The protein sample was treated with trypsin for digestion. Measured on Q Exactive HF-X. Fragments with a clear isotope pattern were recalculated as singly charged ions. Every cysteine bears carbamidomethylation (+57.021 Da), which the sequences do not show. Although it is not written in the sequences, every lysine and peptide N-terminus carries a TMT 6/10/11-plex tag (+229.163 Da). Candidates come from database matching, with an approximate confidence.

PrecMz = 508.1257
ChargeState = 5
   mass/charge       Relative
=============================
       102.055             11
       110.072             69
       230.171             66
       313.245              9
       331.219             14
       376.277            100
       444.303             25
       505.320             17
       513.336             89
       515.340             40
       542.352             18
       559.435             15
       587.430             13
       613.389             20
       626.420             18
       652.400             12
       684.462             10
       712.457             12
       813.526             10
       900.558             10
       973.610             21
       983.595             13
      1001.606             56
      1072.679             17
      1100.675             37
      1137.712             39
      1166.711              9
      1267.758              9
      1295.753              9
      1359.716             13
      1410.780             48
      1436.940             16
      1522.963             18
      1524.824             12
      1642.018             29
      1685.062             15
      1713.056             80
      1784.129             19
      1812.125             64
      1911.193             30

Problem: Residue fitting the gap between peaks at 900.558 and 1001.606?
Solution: Here the gap is 101.048, a match for threonine (T) with its residue mass of 101.048.

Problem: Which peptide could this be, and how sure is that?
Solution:
1. KPESTVPSKAVVIHK (very strong)

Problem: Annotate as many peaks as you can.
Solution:
mz,ion
376.277,y1
513.336,y2
626.420,y3
1436.940,y9
587.430,b1
813.526,b3
900.558,b4
1001.606,b5
1100.675,b6
1642.018,b9
1713.056,b10
1812.125,b11
1911.193,b12
983.595,b5-H2O
559.435,a1
973.610,a5
1072.679,a6
1685.062,a10
1784.129,a11
542.352,int PSK
613.389,int PSKA
712.457,int PSKAV
102.055,imm. E
110.072,imm. H
230.171,tag ion

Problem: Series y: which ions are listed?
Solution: y1, y2, y3 and y9.

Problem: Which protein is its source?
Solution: Intracellular hyaluronan-binding protein 4 (HABP4, Q5JVS0), residues 313 to 327.